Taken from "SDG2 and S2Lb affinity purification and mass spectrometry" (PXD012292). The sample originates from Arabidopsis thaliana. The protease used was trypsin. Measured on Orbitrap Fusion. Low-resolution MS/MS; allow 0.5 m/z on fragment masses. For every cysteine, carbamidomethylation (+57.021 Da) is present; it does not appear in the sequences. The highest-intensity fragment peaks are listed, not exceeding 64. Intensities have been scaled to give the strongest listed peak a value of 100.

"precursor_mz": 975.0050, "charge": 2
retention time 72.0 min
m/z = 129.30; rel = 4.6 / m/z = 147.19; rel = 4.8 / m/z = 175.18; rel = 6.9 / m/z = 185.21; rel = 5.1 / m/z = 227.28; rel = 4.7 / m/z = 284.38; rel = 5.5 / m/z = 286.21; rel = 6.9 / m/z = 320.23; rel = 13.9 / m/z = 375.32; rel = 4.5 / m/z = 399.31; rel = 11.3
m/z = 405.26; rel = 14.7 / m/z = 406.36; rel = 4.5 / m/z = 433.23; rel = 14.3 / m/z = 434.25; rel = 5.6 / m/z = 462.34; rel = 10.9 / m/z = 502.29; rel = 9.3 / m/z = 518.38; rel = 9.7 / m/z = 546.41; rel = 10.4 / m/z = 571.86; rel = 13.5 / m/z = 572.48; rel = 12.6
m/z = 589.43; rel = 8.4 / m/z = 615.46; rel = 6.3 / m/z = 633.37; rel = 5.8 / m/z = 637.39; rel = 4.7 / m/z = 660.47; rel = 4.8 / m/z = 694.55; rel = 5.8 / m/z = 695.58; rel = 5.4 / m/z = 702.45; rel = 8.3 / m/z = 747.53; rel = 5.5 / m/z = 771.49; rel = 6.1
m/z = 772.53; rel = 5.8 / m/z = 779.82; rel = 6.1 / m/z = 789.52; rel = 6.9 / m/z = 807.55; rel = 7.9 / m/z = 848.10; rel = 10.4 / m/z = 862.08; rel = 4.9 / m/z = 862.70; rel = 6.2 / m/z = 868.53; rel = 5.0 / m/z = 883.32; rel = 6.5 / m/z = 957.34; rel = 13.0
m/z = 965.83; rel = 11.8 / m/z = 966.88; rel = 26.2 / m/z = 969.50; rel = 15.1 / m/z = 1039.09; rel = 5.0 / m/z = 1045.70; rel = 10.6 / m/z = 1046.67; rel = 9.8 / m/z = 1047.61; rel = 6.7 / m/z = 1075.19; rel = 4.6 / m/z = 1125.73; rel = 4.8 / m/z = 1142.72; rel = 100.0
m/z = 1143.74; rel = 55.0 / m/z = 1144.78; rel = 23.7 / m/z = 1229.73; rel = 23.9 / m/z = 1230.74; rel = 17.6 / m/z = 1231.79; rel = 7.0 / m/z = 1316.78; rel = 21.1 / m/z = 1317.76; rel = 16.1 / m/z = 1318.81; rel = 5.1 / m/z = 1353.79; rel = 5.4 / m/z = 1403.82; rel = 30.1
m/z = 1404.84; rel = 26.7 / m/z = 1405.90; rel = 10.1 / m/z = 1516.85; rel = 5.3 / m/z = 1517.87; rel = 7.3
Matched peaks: y1 = 175.18; y3 = 375.32; y4 = 462.34; y6 = 660.47; y7 = 747.53; y10 = 1045.70; y11 = 1142.72; y11++ = 571.86; y12 = 1229.73; y13 = 1316.78; y14 = 1403.82; y15 = 1516.85; b3 = 320.23; b4 = 433.23; b5 = 546.41; b6 = 633.37; b8 = 807.55; y11-NH3 = 1125.73; b7-H2O = 702.45; b8-H2O = 789.52; a4 = 405.26; a5 = 518.38; precursor-NH3++ = 966.88; b4 isotope = 434.25; y11 isotope = 1143.74; y12 isotope = 1230.74; y13 isotope = 1317.76; y14 isotope = 1404.84
Proposed sequence: FDGLLSSSPPNSSVVSSLR
Certainty: 0.99
Alternative assignments: none
Precursor mass error: +2.7 ppm | Explained intensity: 64% | Cleavages seen: 12 of 18 | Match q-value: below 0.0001 | Residues whose order the peaks leave open: F1-G3, P10-S12, S17-L18